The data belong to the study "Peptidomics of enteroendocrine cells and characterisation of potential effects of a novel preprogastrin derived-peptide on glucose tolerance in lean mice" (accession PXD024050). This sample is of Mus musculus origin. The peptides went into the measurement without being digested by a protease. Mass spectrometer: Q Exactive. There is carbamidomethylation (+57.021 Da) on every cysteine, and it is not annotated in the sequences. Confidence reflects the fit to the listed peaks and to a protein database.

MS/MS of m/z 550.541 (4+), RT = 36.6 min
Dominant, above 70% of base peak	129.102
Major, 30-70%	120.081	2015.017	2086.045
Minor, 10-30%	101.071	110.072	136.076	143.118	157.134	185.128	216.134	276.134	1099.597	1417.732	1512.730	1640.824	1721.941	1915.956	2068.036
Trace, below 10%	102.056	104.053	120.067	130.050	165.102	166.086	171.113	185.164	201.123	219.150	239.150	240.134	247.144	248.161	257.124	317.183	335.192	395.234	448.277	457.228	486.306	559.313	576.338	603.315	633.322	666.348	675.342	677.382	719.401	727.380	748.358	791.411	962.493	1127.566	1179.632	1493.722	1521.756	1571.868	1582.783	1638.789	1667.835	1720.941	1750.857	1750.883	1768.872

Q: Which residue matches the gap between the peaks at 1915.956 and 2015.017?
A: They sit 99.061 apart, and that matches valine (V) (residue mass 99.068).

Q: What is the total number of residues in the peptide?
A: Length: 20 residues.

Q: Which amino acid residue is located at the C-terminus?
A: That is threonine (T).

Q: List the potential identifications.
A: IAVFQKYSGKDGNNTQLSKT [99%]

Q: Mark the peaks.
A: 2015.017 -> y18, 2086.045 -> y19, 120.081 -> F immonium, 185.128 -> b2, 1915.956 -> y17, 157.134 -> a2, 136.076 -> Y immonium, 216.134 -> SK internal, 2068.036 -> y19-H2O, 1512.730 -> y14, 1640.824 -> y15, 101.071 -> Q immonium, 143.118 -> AV-CO internal, 276.134 -> FQ internal, 102.056 -> y1-H2O, 335.192 -> y3, 248.161 -> y2, 219.150 -> VF-CO internal, 171.113 -> AV internal, 448.277 -> y4, 201.123 -> LS internal, 1750.883 -> y16-H2O, 576.338 -> y5, 675.342 -> y13++, 748.358 -> y14-NH3++, 120.067 -> y1, 1768.872 -> y16, 247.144 -> VF internal, 677.382 -> y6, 603.315 -> y11++, 962.493 -> y9, 317.183 -> y3-H2O

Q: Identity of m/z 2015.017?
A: m/z 2015.017 is identified as y18, representing the last 18 residues (VFQKYSGKDGNNTQLSKT), charge 1+.

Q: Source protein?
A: Protein S100-A11 (S100a11, P50543), residues 13 to 32.

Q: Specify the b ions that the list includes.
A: b2.

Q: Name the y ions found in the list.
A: y1, y2, y3, y4, y5, y6, y9, y11, y13, y14, y15, y16, y17, y18 and y19.